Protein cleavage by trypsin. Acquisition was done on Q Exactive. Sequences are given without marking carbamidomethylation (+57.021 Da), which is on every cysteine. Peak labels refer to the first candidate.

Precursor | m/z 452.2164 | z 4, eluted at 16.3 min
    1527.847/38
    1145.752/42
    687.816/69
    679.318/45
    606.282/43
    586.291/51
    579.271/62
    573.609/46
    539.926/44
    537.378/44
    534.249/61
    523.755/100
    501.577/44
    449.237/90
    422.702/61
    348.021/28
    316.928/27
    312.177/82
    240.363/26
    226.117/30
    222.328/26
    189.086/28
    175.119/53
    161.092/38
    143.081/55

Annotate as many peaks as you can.
175.119 -> y1 +R; 312.177 -> y2 +H; 449.237 -> y3 +H; 586.291 -> y4 +H; 523.755 -> y8(2+); 687.816 -> y11(2+) +EAQ; 501.577 -> y12(3+) +K; 539.926 -> y13(3+) +D; 573.609 -> y14(3+) +T; 189.086 -> b2 +ST; 679.318 -> b12(2+); 422.702 -> y6-17(2+); 579.271 -> y9-17(2+); 161.092 -> a2

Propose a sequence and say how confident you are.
{"STDKEAQGQQFHHHR": 0.99}

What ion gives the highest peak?
For m/z 523.755, the assignment is y8(2+): the last 8 residues (GQQFHHHR), charge 2+.

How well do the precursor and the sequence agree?
Expected m/z 452.2161; deviation +0.6 ppm.

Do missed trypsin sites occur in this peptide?
Missed after K4; count 1.